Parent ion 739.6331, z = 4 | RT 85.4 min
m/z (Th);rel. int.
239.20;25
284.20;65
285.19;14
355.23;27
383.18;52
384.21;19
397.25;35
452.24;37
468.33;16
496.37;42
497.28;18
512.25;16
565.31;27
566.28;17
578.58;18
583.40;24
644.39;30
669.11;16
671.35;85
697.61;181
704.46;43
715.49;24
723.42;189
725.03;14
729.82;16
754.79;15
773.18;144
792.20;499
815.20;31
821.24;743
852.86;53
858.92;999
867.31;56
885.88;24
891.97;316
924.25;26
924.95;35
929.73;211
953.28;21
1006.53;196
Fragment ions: 858.92 = y24 3+, 792.20 = y22 3+, 723.42 = y13 2+ or y20 3+, 773.18 = y21 3+, 671.35 = y18 3+, 284.20 = b3, 867.31 = y16 2+, 383.18 = b4, 496.37 = b5, 565.31 = b6-H2O, 355.23 = a4, 583.40 = b6, 384.21 = b4 M+1, 497.28 = b5 M+1
Possible peptides:
- VALVLSGC(+45.99)GVYDGTEIHEASAILVHLSR (90%)
Chemical formula: C129H211N35O40S2 | Theoretical neutral mass: 2954.4994 Da | Error: +1.3 ppm | Explained intensity: 51% | Bonds covered: 7 of 27 | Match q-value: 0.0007 | From protein: Glutamine amidotransferase-like class 1 domain-containing protein 3, mitochondrial (GATD3, P0DPI2) | Observed mass: 2954.503 Da | Order not fixed by the main ion series: V1-L3, C8-V10, Y11-D12, G13-R28

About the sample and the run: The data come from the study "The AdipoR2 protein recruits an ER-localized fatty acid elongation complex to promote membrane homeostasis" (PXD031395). The study's record names Caenorhabditis elegans and Homo sapiens. Sample conditions: material: whole worms; extract: anti-HA immunoprecipitate; method: Orbitrap Fusion, CID ion trap. Cleavage enzyme: trypsin. Precursors were fragmented using CID. Fragment tolerance: 0.5 m/z.